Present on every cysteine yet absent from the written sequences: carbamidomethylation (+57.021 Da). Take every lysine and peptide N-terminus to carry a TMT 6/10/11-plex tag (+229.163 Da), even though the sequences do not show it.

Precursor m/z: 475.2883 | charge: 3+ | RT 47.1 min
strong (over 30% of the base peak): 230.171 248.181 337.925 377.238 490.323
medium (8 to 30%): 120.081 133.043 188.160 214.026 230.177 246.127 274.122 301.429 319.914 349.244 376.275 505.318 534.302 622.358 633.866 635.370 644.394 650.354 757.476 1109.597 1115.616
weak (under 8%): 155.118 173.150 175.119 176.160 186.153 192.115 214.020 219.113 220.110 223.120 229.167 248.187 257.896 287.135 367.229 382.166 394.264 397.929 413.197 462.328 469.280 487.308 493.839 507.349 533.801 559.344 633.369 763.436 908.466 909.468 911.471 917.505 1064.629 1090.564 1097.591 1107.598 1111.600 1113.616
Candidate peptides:
- FICIREK	high
Elemental formula: C59[13C]8H112N14[15N]2O15S
Precursor mass error: +0.5 ppm
Matched intensity: 47%
Bond coverage: 6 of 6
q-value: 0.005
Neutral mass: 1422.843 Da
Order taken from the database: none
Explained peaks: 120.081: immonium F | 133.043: immonium C(cam) | 230.171: cleaved tag | 349.244: a1 | 376.275: y1 | 377.238: b1 | 462.328: a2 | 469.280: parent-H2O+++ | 487.308: y2-H2O | 490.323: b2 | 505.318: y2 | 622.358: a3 | 644.394: y3-NH3 | 650.354: b3 | 757.476: y4-NH3 | 763.436: b4 | 917.505: y5-NH3

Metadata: The sample analysed here came from Mus musculus. Sample conditions: run type: fraction series; material: hippocampus; time: 12 months of age; extract: RIPA-insoluble fraction (8 M urea, 2% SDS); tmt mix: wild type and N40K transgenic; fraction: 32. The protease here was trypsin. Data were collected with HCD fragmentation on Q Exactive HF.